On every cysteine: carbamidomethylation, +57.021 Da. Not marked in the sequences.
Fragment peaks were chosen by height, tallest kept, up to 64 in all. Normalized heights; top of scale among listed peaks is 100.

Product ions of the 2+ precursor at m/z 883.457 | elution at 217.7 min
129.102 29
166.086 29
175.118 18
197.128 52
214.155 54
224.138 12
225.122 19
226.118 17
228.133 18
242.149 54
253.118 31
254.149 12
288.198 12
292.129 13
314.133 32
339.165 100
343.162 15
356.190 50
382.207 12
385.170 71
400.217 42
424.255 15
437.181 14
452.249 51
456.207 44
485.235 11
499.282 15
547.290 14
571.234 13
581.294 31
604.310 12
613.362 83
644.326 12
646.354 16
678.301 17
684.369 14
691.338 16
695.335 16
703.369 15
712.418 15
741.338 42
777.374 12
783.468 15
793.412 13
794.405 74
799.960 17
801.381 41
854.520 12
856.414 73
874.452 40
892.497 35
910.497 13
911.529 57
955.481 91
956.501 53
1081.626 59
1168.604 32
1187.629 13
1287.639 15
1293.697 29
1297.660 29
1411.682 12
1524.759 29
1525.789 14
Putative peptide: QLNLENVVGDKVFGSF [99%]
Calculated monoisotopic mass: 1764.9046 Da
Backbone bonds with an ion: 9 of 15
Source protein: Origin recognition complex subunit 4 (ORC4, O43929)
Precursor neutral mass: 1764.899 Da
Order not fixed by the main ion series: Q1-L2, N6-V7, G9-D10, K11-G14
Explained peaks:
166.086,y1
214.155,a2
224.138,b2-H2O
225.122,b2-NH3
228.133,internal-LN
242.149,b2
253.118,y2
292.129,y3-H2O
339.165,b3-NH3
343.162,internal-ENV
356.190,b3
400.217,internal-VGDK
452.249,b4-NH3
581.294,b5-NH3
646.354,b12-H2O²⁺
684.369,y6
695.335,b6-NH3
793.412,b7-H2O
794.405,b7-NH3
856.414,y8
874.452,precursor-H2O²⁺
892.497,b8-H2O
910.497,b8
955.481,y9
1168.604,y11
1297.660,y12
1524.759,y14

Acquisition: The analysed material came from Homo sapiens. Experimental condition: strain: K562; treatment: none (nuclear proteome); extract: nuclear extract, FASP digest; method: label-free, UPS2 spike-in. Spectra were acquired by HCD fragmentation.